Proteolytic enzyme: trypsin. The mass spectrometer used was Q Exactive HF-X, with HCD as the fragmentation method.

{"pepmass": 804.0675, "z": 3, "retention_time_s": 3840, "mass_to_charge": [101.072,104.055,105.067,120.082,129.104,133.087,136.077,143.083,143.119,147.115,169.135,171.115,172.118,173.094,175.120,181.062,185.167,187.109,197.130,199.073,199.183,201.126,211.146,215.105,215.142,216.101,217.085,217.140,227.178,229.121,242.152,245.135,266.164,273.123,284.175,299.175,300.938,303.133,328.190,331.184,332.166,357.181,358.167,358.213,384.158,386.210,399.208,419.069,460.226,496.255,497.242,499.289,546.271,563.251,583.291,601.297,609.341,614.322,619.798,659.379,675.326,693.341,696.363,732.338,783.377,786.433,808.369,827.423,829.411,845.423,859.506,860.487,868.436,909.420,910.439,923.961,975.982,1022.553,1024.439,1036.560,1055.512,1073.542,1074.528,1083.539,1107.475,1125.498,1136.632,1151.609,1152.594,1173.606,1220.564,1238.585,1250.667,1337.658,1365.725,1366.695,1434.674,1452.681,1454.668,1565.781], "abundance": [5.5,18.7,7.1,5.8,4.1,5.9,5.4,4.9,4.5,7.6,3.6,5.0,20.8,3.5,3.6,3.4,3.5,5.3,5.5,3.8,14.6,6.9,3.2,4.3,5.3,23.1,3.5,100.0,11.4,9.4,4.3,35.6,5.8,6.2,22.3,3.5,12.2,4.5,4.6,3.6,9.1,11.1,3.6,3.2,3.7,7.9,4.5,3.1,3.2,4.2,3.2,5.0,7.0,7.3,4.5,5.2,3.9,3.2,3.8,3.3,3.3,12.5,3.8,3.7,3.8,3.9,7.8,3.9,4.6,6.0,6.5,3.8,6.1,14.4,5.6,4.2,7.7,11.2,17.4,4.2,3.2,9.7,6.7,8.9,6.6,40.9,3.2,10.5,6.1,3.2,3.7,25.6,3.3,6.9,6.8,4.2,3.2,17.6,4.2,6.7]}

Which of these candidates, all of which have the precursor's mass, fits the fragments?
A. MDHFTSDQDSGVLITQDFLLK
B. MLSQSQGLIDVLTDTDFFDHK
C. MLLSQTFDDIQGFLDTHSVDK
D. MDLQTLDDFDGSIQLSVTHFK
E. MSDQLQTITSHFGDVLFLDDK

B fits best. Compare the matched b and y ions: 1 for A, 24 for B, 4 for C, 1 for D and 1 for E.

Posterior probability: 0.99
Assigned peaks: 101.072 = immonium Q, 104.055 = immonium M, 120.082 = immonium F, 129.104 = y1-H2O+, 143.119 = internal GL-CO, 147.115 = y1+, 171.115 = internal GL, 187.109 = internal DV-CO, 197.130 = internal LT-H2O, 199.073 = internal TD-H2O, 199.183 = internal LI-CO, 201.126 = internal LS, 215.105 = internal DV, 215.142 = internal LT, 216.101 = internal SQ, 217.085 = internal TD, 217.140 = a2+, 227.178 = internal LI, 229.121 = internal ID, 245.135 = b2+, 266.164 = y2-H2O+, 273.123 = internal SQG, 284.175 = y2+, 299.175 = internal QGL, 303.133 = internal SQS, 328.190 = internal IDV, 332.166 = b3+, 386.210 = internal SQGL, 399.208 = y3+, 460.226 = b4+, 546.271 = y4+, 563.251 = y9++, 619.798 = y10++, 675.326 = b6+, 693.341 = y5+, 732.338 = b7+, 783.377 = y13++, 808.369 = y6+, 827.423 = b8-H2O+, 845.423 = b8+, 868.436 = y15++, 909.420 = y7+, 923.961 = y16-NH3++, 975.982 = y17++, 1024.439 = y8+, 1055.512 = b10-H2O+, 1073.542 = b10+, 1074.528 = y19-H2O++, 1083.539 = y19++, 1107.475 = y9-H2O+, 1125.498 = y9+, 1220.564 = y10-H2O+, 1238.585 = y10+, 1337.658 = y11+, 1434.674 = y12-H2O+, 1452.681 = y12+, 1565.781 = y13+